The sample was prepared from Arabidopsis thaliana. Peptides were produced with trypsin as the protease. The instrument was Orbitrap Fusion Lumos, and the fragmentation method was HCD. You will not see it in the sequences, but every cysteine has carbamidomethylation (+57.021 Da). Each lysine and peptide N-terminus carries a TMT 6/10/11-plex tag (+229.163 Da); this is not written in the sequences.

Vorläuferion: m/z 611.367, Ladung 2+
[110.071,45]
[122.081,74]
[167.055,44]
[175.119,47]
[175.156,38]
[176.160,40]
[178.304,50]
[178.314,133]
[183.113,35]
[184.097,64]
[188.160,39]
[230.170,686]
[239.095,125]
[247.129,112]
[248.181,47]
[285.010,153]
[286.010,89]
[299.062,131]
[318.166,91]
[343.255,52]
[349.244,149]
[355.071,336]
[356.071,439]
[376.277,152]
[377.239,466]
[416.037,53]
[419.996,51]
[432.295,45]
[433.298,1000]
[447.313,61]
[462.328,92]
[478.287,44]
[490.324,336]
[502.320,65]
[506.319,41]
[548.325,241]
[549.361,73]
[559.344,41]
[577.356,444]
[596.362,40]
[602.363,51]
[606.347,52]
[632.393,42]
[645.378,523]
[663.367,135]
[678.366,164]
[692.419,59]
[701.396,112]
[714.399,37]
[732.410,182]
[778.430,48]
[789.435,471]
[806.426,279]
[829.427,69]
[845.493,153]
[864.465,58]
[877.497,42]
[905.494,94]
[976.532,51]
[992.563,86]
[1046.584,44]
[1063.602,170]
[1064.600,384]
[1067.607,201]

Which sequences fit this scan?
1. FLSPN[Deamidated]GK - 99%

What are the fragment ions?
intact tag at 230.17, a1 at 349.24, y1 at 376.28, b1 at 377.24, y2 at 433.30, a2 at 462.33, b2 at 490.32, y3 at 548.33, a3 at 549.36, b3-H2O at 559.34, b3 at 577.36, precursor-H2O^2 at 602.36, y4 at 645.38, y5-H2O at 714.40, y5 at 732.41, b5 at 789.44, b6-NH3 at 829.43, y6 at 845.49

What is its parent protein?
Probable histone-arginine methyltransferase 1.4 (PRMT14, A3KPF2), residues 282 to 288; number of other genes with the same peptide: 1.

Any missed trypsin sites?
None present.

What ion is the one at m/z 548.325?
What appears at m/z 548.325 is y3, namely the last 3 residues (NGK), charge 1+.